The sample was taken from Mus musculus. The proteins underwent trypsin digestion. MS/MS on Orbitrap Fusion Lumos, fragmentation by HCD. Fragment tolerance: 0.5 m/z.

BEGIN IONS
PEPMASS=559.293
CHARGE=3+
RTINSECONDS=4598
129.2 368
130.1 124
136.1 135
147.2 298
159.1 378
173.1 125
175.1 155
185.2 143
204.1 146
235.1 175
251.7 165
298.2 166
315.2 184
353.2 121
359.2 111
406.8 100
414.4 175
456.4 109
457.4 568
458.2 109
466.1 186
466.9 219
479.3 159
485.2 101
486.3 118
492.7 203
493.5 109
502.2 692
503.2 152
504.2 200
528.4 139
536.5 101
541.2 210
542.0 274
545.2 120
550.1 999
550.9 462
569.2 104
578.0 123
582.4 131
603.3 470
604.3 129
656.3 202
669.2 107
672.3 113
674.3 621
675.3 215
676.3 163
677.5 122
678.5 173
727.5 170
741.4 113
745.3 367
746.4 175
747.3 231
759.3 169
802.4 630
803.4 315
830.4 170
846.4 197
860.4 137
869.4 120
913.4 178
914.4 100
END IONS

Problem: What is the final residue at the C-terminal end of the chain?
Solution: Arginine [R].

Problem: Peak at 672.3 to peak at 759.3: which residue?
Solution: Subtraction gives 87.0, which matches the residue mass of serine (S) (87.0).

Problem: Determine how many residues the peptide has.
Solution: 16 amino acid residues.

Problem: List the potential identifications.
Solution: DFKLPASATAATPTER
ID confidence: confident

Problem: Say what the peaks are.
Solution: 175.1: y1, 235.1: a2, 251.7: y4++, 457.4: b9-H2O++, 485.2: y4-NH3, 492.7: b10-H2O++, 502.2: y4, 503.2: y4 iso1, 504.2: b4, 603.3: y5, 604.3: y5 iso1, 672.3: b6, 674.3: y6, 675.3: y6 iso1, 741.4: b7-H2O, 745.3: y7, 746.4: y7 iso1, 759.3: b7, 830.4: b8, 846.4: y8, 913.4: b9-H2O, 914.4: b9-H2O iso1

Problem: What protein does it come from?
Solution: Zinc finger protein 771 (Znf771, Q8BJ90), residues 295 to 310.